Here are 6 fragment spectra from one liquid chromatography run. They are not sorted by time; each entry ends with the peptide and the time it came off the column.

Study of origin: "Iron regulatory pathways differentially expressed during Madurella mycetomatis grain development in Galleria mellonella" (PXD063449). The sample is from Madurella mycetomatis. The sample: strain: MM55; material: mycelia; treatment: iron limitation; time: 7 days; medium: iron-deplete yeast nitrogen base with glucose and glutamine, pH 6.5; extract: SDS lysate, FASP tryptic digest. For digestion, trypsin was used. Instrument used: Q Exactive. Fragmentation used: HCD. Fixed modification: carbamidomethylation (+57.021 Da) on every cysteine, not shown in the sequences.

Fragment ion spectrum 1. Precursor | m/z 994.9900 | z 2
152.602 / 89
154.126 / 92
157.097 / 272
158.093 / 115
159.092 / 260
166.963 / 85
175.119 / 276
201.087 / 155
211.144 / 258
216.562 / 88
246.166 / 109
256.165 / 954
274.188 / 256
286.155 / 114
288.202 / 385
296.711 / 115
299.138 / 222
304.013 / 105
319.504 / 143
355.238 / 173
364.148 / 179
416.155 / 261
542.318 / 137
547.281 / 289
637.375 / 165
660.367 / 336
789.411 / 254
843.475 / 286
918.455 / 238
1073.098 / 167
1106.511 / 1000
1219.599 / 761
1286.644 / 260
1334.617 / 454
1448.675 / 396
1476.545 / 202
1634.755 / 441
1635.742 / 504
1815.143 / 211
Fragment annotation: 1106.51 [y10] | 256.17 [b3] | 1219.60 [y11] | 1334.62 [y12] | 1634.76 [y14] | 1448.68 [y13] | 660.37 [y6] | 547.28 [y5] | 175.12 [y1] | 157.10 [b2] | 416.16 [WND internal] | 159.09 [immonium W] | 274.19 [y2] | 789.41 [y7] | 918.46 [y8] | 355.24 [b4] | 158.09 [y1-NH3] | 286.16 [VW internal]
Peptide call: GVVVWNDLGMEELSGEVR (0.99)
Elution time: 75.9 minutes

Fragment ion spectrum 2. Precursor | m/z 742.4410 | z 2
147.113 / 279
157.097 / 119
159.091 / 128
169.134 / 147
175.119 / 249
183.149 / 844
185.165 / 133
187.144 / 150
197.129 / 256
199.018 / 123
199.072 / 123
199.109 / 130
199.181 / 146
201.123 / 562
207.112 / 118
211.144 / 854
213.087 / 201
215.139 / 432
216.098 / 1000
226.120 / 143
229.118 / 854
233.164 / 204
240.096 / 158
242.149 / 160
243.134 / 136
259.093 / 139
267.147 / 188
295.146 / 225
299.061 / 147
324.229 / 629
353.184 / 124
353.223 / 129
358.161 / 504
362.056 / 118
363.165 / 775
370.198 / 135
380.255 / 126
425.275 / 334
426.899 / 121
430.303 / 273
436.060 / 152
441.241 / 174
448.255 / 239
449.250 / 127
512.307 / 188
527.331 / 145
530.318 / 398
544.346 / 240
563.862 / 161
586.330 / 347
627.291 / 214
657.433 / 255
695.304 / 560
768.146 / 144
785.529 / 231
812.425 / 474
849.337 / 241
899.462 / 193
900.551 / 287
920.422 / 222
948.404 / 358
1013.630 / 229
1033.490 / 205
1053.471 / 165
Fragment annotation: 229.12 [b2] | 201.12 [a2] | 358.16 [b3] | 900.55 [y8] | 147.11 [y1] | 430.30 [y4] | 657.43 [y6] | 544.35 [y5] | 785.53 [y7] | 1013.63 [y9] | 563.86 [y10^2]
Peptide call: VEELLDKLNLGIK (0.99)
Elution time: 58.5 minutes

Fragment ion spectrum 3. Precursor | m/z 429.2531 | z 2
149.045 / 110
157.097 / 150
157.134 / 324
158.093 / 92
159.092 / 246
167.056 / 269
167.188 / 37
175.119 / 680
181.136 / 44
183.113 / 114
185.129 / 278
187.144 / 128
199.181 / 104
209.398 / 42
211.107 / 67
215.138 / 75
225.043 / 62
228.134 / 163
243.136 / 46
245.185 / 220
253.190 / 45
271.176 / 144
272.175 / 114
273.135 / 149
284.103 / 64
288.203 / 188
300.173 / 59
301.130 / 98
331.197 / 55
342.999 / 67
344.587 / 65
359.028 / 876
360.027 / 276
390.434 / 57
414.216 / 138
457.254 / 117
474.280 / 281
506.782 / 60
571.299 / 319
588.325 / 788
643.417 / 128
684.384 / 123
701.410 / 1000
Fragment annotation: 701.41 [y5] | 588.33 [y4] | 175.12 [y1] | 571.30 [y4-NH3] | 474.28 [y3] | 159.09 [immonium W] | 288.20 [y2] | 228.13 [LN internal] | 157.10 [b2] | 273.14 [NW-CO internal] | 271.18 [y2-NH3] | 414.22 [LNW internal] | 684.38 [y5-NH3] | 457.25 [y3-NH3] | 272.18 [WL-CO internal] | 301.13 [NW internal] | 158.09 [y1-NH3] | 300.17 [WL internal]
Peptide call: GVLNWLR (0.99)
Elution time: 55.3 minutes

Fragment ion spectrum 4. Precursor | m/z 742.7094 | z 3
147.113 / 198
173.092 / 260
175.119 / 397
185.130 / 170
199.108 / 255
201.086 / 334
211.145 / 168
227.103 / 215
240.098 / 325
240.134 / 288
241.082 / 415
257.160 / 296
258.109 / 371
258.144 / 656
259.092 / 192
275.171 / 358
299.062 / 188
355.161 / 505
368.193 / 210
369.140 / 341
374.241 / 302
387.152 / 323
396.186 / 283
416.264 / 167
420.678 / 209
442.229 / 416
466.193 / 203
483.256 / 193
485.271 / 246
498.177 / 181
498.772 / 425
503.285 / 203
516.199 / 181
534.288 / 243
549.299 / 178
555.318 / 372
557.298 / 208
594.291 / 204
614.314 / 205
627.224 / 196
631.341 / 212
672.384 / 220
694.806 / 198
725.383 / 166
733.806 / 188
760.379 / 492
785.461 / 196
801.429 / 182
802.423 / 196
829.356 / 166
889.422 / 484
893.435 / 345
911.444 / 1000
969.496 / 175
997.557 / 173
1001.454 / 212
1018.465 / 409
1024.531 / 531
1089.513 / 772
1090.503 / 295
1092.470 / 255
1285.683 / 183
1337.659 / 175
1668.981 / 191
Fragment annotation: 911.44 [b8] | 1089.51 [y9] | 258.14 [y2-NH3] | 1024.53 [b9] | 355.16 [PEQ internal] | 760.38 [y6] | 889.42 [y7] | 1018.47 [y8] | 275.17 [y2] | 893.44 [b8-H2O] | 369.14 [EEQ-H2O internal] | 387.15 [EEQ internal] | 374.24 [y3] | 257.16 [y2-H2O] | 485.27 [y4-H2O] | 631.34 [y5] | 1001.45 [y8-NH3] | 614.31 [y5-NH3] | 503.29 [y4] | 147.11 [y1] | 483.26 [PEQK internal] | 211.15 [b2] | 725.38 [b6]
Peptide call: IPEQKEEGIIAEEEQEVQK (0.99)
Elution time: 36.3 minutes

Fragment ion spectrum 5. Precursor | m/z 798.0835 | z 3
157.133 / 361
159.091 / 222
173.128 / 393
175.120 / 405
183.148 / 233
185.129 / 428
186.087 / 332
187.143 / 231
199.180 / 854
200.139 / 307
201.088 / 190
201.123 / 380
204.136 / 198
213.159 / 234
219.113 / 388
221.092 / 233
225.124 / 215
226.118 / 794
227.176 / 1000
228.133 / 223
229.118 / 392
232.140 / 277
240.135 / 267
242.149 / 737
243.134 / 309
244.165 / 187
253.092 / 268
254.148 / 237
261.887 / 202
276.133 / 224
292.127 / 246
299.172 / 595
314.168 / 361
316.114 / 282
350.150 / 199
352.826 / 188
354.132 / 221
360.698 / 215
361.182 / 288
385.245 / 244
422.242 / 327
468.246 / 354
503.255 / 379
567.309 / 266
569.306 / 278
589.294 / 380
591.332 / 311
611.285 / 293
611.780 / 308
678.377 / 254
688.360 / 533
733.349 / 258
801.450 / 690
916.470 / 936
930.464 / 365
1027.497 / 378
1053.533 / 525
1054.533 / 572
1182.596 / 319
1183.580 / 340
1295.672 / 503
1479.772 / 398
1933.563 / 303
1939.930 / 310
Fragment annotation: 916.47 [y8] | 801.45 [y7] | 299.17 [b3] | 1054.53 [y9 iso1] | 688.36 [y6] | 1053.53 [y9] | 1295.67 [y11] | 185.13 [b2] | 175.12 [y1] | 1479.77 [y13] | 589.29 [y5] | 157.13 [a2] | 1182.60 [y10] | 361.18 [y3] | 316.11 [DEA internal] | 232.14 [y2]
Peptide call: LANLEKDEALLEHDIVEVEGR (0.99)
Elution time: 66.4 minutes

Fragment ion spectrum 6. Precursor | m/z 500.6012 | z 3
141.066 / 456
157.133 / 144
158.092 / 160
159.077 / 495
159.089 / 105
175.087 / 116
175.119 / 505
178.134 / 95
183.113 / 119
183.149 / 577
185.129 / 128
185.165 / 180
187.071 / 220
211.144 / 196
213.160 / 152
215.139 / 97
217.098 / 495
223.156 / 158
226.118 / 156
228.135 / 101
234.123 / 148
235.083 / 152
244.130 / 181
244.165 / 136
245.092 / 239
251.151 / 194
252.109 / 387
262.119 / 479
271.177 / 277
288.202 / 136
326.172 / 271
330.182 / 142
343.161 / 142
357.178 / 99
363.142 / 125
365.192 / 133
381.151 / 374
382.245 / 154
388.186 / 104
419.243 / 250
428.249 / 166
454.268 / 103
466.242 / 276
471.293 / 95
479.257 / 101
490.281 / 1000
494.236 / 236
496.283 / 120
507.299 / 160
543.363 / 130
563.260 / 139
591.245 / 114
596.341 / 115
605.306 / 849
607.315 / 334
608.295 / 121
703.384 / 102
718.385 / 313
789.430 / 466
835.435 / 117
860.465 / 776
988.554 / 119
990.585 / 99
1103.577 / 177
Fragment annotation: 490.28 [y4] | 605.31 [y5] | 860.47 [y8] | 175.12 [y1] | 159.08 [a2] | 789.43 [y7] | 718.39 [y6] | 271.18 [y2-NH3] | 326.17 [PLD internal] | 419.24 [y3] | 187.07 [b2] | 1103.58 [y10] | 428.25 [LDKA internal] | 158.09 [y1-NH3] | 288.20 [y2] | 988.55 [y9] | 596.34 [PLDKAA internal] | 454.27 [PLDK internal]
Peptide call: GEPLDKAALDAMLR (0.99)
Elution time: 51.8 minutes